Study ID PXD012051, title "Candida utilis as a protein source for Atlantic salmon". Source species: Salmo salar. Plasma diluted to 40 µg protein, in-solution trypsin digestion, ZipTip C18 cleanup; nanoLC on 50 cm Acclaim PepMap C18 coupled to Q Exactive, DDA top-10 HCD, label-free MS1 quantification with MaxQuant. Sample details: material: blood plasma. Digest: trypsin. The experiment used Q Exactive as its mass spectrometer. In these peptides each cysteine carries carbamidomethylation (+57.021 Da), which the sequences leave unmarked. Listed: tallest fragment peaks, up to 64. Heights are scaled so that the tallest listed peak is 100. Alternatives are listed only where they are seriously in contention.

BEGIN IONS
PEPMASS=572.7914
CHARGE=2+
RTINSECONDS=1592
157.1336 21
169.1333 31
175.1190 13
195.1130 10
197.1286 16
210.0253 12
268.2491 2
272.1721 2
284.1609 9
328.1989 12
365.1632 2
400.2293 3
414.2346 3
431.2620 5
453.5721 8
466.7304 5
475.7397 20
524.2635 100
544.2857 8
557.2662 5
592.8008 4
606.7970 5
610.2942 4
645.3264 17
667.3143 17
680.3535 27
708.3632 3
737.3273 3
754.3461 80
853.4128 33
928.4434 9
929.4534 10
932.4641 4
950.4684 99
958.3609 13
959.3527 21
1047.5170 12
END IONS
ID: PPPVSGGSQYR (confident, 99%)
Modifications: none
Calculated monoisotopic mass: 1143.5673 Da
Explained intensity: 70%
Bonds covered: 7 of 10
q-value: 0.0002
Protein's organism: Salmo salar
Termini: one end was not made by the enzyme
Fragment annotation: internal-PV-CO 169.1333, y1 175.1190, b2 195.1130, internal-PV 197.1286, internal-PVS 284.1609, y9-H2O(2+) 466.7304, y9(2+) 475.7397, y10(2+) 524.2635, y5 610.2942, y6 667.3143, y7-NH3 737.3273, y7 754.3461, y8 853.4128, y9-H2O 932.4641, y9 950.4684, y10 1047.5170